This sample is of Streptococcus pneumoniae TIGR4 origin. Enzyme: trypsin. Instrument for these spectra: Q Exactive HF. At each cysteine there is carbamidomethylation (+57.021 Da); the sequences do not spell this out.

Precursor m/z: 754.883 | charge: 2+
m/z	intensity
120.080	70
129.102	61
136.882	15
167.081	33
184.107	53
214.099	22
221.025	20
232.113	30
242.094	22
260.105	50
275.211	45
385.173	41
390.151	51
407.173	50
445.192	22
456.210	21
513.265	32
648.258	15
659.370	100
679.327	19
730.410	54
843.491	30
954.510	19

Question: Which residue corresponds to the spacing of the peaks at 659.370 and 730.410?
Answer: Difference 71.040, in line with alanine (A) (residue mass 71.037).

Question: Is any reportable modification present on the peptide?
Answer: The answer is no.

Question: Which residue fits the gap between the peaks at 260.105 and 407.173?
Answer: The separation is 147.068, consistent with phenylalanine (F) at residue mass 147.068.

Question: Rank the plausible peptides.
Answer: QMFMQLAPATDKK 99%

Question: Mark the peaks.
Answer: 659.370 y6, 120.080 imm. F, 129.102 y1-H2O, 730.410 y7, 390.151 b3-NH3, 260.105 b2, 407.173 b3, 275.211 y2, 385.173 internal PATD, 513.265 internal PATDK, 232.113 a2, 843.491 y8, 242.094 b2-H2O, 648.258 b5-H2O

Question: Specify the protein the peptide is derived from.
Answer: Translation initiation factor IF-3 (infC, P65144), residues 173 to 185.

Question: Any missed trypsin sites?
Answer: 1, namely after K12.

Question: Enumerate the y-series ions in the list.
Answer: y2, y6, y7 and y8.

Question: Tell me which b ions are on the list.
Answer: b2 and b3.